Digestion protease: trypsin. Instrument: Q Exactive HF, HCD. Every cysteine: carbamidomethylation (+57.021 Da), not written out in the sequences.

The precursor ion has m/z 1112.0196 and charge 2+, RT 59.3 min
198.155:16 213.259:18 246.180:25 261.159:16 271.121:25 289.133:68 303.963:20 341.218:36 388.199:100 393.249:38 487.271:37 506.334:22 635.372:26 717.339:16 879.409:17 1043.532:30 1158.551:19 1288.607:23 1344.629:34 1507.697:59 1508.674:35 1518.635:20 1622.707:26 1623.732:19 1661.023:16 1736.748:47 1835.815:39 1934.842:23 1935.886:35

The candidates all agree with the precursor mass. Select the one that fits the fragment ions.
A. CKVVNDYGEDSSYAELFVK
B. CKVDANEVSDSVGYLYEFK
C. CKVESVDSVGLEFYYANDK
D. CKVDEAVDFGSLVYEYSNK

A fits best.

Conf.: firm
Fragment matches: 246.18 y2 | 261.16 internal LF | 271.12 b2-H2O | 289.13 b2 | 388.20 b3 | 393.25 y3 | 487.27 b4 | 506.33 y4 | 635.37 y5 | 879.41 b7 | 1043.53 y9 | 1158.55 y10 | 1344.63 y12 | 1507.70 y13 | 1622.71 y14 | 1736.75 y15 | 1835.82 y16